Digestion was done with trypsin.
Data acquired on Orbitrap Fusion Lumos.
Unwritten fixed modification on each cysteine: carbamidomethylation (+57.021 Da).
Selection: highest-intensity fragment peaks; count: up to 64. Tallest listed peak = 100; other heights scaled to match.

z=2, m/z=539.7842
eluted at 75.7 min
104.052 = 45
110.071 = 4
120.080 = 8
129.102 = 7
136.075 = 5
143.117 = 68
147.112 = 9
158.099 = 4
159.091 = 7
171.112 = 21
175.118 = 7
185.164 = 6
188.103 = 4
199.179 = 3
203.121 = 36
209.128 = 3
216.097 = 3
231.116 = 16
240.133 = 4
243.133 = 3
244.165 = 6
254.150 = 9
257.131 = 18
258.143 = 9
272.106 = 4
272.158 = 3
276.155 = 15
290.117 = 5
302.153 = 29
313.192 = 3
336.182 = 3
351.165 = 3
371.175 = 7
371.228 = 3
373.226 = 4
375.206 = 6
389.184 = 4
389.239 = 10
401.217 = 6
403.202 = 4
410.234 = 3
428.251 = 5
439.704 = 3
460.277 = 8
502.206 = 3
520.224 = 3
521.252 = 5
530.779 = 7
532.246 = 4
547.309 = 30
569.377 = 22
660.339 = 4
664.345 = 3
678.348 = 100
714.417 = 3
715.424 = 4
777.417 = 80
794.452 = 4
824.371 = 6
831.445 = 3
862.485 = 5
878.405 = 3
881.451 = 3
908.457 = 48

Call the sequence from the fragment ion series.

With m/z 539.7842 and charge 2+, the precursor has a neutral mass of 1077.554 Da.

We read the y series from the C-terminus, starting from water plus a proton (19.018):
y1 147.112: +128.094 = K
y2 276.155: +129.043 = E
y3 389.239: +113.084 = L/I
y4 460.277: +71.038 = A
y5 547.309: +87.032 = S
y6 678.348: +131.039 = M
y7 777.417: +99.069 = V
y8 908.457: +131.040 = M
Interval from the last y ion to the full peptide (MH+): 170.10 = a gap that may be A + V, or G + L/I (this step gives no order)

b series, reading in from the N-terminus, initial value a proton (1.007):
b2 171.112: +170.105 = a gap that may be A + V, or G + L/I (this step gives no order)
b3 302.153: +131.041 = M
b4 401.217: +99.064 = V

These singly charged ions give only part of the sequence: [170.105]MVMSALEK. L is written for L/I.

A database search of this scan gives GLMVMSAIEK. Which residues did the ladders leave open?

170.105 = GL (calculated 170.106)
Calculated mass 1077.556 Da; observed 1077.554 Da.

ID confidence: high
Peaks accounted for: 104.052 -> M immonium | 129.102 -> y_1-H2O | 143.117 -> a_2 | 147.112 -> y_1 | 171.112 -> b_2 | 203.121 -> int MV-CO | 231.116 -> int MV | 243.133 -> int IE | 254.150 -> int SAI-H2O | 258.143 -> y_2-H2O | 272.106 -> int MSA-H2O | 272.158 -> int SAI | 276.155 -> y_2 | 290.117 -> int MSA | 302.153 -> b_3 | 371.228 -> y_3-H2O | 373.226 -> a_4 | 389.184 -> int VMSA | 389.239 -> y_3 | 401.217 -> b_4 | 403.202 -> int MSAI | 460.277 -> y_4 | 530.779 -> precursor-H2O^2 | 547.309 -> y_5 | 660.339 -> y_6-H2O | 678.348 -> y_6 | 777.417 -> y_7 | 908.457 -> y_8